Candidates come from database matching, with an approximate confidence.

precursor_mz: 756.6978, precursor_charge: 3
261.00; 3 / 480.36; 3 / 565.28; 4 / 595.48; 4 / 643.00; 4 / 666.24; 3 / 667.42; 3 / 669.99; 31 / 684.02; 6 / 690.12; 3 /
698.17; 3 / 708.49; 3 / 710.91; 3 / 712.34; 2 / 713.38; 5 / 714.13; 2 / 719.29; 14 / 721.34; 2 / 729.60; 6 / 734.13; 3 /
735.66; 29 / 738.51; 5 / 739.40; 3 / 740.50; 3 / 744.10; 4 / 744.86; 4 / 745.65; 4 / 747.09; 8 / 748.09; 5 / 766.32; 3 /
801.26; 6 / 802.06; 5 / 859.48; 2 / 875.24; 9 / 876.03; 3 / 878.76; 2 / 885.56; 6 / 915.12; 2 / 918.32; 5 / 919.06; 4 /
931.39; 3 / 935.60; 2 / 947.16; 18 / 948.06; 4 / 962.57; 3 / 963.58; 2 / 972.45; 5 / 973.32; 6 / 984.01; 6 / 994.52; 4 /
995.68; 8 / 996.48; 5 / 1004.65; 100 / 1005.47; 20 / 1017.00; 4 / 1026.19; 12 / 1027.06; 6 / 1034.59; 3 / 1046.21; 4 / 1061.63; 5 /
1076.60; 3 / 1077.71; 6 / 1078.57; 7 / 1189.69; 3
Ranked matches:
#1 IM[Oxidation]DGSFANQVLAQM[Oxidation]HLFDAK | secure, 99%
Mods: oxidation on M2 and oxidation on M14
Elemental formula: C99H154N26O31S2
Precursor mass error: +0.0 ppm
Intensity explained: 46%
Backbone bonds with an ion: 9 of 19
Peak labels:
| m/z | ion |
|---|---|
| 480.36 | y4 |
| 1076.60 | y9 |
| 1189.69 | y10 |
| 595.48 | y10++ |
| 875.24 | y15++ |
| 947.16 | y17++ |
| 1004.65 | y18++ |
| 669.99 | y18+++ |
| 719.29 | y19+++ |
| 667.42 | b6 |
| 1026.19 | b18++ |
| 712.34 | y6-H2O |
| 995.68 | y18-H2O++ |

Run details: The study's record names Bathymodiolus thermophilus and Bathymodiolus azoricus. Sample conditions: material: gill tissue. The proteins underwent trypsin digestion. Fragment masses are of low resolution, good to about 0.5 m/z.